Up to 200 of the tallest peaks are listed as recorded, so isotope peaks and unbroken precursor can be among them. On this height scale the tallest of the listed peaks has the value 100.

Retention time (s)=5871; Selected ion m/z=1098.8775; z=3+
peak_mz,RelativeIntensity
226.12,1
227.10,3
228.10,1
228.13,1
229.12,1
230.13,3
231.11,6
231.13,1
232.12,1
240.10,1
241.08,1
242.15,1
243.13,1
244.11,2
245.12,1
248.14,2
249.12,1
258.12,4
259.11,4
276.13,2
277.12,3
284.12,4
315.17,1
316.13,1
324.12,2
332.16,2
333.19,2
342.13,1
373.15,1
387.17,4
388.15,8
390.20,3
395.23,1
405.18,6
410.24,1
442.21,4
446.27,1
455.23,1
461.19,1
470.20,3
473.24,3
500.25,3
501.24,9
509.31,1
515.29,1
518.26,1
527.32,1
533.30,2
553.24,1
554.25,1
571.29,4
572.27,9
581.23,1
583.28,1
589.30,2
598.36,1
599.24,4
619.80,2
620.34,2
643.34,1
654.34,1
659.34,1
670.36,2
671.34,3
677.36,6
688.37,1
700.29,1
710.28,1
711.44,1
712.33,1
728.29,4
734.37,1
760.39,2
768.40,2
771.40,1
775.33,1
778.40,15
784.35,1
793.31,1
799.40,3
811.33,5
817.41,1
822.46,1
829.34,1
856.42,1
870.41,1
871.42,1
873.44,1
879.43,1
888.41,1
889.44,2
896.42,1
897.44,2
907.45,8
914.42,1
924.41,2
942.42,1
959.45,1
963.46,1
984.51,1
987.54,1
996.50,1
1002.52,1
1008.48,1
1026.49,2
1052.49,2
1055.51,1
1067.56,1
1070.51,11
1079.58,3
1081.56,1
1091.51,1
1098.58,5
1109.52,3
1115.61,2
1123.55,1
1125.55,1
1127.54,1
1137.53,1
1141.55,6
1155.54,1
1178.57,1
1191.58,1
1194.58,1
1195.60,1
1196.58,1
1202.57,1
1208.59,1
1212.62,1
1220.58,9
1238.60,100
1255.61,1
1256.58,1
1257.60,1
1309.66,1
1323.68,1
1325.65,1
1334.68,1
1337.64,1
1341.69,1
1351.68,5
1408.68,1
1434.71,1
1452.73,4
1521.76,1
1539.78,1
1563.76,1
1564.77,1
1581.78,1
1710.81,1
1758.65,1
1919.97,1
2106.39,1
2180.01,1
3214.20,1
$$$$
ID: QFELAVEGKLPEGWEETLPAYETGSSLASR (high, 99%)
Modifications: none
Molecular formula: C147H224N36O50
Calculated mass: 3293.6092 Da
Bonds covered: 23 of 29
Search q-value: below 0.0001
Protein: Transketolase (tkt, A0A0B6ALW7)
Position in protein: 329-358
Residues the ladder does not order: Q1-F2, G8-K9, P11-E12, G13-W14, A28-R30
Interpreted peaks: y12 (1238.60), y8 (778.40), y10 (1070.51), b5-NH3 (572.27), y12-H2O (1220.58), b4-NH3 (501.24), y9 (907.45), b3-NH3 (388.15), y7 (677.36), b3 (405.18), y11 (1141.55), y13 (1351.68), internal PEGWEE (728.29), y14 (1452.73), internal PEG (284.12), b2-H2O (258.12), b2-NH3 (259.11), b5-H2O (571.29), internal PEGWE (599.24), b3-H2O (387.17), b4-H2O (500.25), internal PEGW (470.20), internal PE (227.10), b6-NH3 (671.34), internal FE (277.12), b7-H2O (799.40), internal FEL (390.20), b2 (276.13), y6 (620.34), b6-H2O (670.36), a2 (248.14), y9-H2O (889.44), y8-H2O (760.39), b5 (589.30), b10 (1115.61), y12++ (619.80), y5 (533.30), internal GW (244.11), y3 (333.19), y10-H2O (1052.49), internal PAY (332.16), internal EL (243.13), y15 (1581.78), b6 (688.37), y20 (2180.01), y4 (446.27), internal EGK (315.17), b9-H2O (984.51), b4 (518.26), b8-H2O (856.42), internal WE (316.13), internal EGW (373.15), y16 (1710.81), y7-H2O (659.34), internal FE-CO (249.12), internal VE (229.12), b7 (817.41), y5-H2O (515.29), b9 (1002.52), y15-H2O (1563.76), y2-NH3 (245.12), b12-H2O (1323.68), y14-H2O (1434.71), b12 (1341.69), y15-H2O 13C (1564.77), b17-H2O++ (963.46), internal PE 13C (228.10)

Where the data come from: The sample comes from Priestia megaterium NBRC 15308 = ATCC 14581. Sample conditions: strain: NBRC 15308 (ATCC 14581). Proteolysis: trypsin. Acquired on Q Exactive.